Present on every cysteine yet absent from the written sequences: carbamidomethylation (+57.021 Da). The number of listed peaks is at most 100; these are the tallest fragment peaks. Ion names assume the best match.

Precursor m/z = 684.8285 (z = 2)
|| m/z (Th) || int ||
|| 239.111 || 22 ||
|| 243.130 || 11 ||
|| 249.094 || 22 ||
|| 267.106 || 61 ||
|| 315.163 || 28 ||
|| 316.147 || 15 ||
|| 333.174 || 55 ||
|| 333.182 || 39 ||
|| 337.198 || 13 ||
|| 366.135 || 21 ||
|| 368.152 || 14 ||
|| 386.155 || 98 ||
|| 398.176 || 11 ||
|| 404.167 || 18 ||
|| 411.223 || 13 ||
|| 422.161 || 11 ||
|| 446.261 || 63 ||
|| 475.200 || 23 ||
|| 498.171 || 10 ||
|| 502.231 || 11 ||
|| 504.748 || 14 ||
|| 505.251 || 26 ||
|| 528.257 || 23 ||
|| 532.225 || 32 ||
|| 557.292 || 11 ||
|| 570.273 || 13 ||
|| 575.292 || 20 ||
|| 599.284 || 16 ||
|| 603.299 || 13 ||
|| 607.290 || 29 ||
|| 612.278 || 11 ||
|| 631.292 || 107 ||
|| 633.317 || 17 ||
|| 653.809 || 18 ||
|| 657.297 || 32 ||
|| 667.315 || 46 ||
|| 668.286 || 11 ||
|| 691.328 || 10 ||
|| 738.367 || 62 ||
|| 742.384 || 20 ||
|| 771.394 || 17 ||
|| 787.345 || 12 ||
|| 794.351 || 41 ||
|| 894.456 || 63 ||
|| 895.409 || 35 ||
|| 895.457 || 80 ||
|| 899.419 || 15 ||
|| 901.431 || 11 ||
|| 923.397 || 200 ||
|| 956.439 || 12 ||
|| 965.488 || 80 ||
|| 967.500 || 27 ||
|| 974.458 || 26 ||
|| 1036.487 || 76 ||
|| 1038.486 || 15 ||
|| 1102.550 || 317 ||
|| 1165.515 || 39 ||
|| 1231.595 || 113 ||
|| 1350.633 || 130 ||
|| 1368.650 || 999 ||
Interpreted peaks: 333.174 (y3 +EGK) | 446.261 (y4 +L) | 738.367 (y6 +YE) | 894.456 (y8 +GV) | 965.488 (y9 +A) | 1102.550 (y10 +H) | 1231.595 (y11 +E) | 267.106 (b2 +HE) | 404.167 (b3 +H) | 475.200 (b4 +A) | 532.225 (b5 +G) | 631.292 (b6 +V) | 316.147 (b6 2+) | 794.351 (b7 +Y) | 923.397 (b8 +E) | 1036.487 (b9 +L) | 1165.515 (b10 +E) | 315.163 (y3-H2O) | 557.292 (y5-H2O) | 607.290 (y11-H2O 2+) | 249.094 (b2-H2O) | 386.155 (b3-H2O) | 239.111 (a2) | 603.299 (a6) | 1368.650 (prec) | 243.130 (int. EL)
Hits:
  HEHAGVYELEGK (secure, 99%)
Formula: C60H89N17O20 | Mass error: -3.3 ppm | Cleavages seen: 10 of 11 | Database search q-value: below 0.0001 | Precursor neutral mass: 1367.642 Da | Order not fixed by the main ion series: G11-K12

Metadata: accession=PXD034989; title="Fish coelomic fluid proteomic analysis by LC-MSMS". Proteins were subjected to digestion with trypsin. Acquired on timsTOF Pro.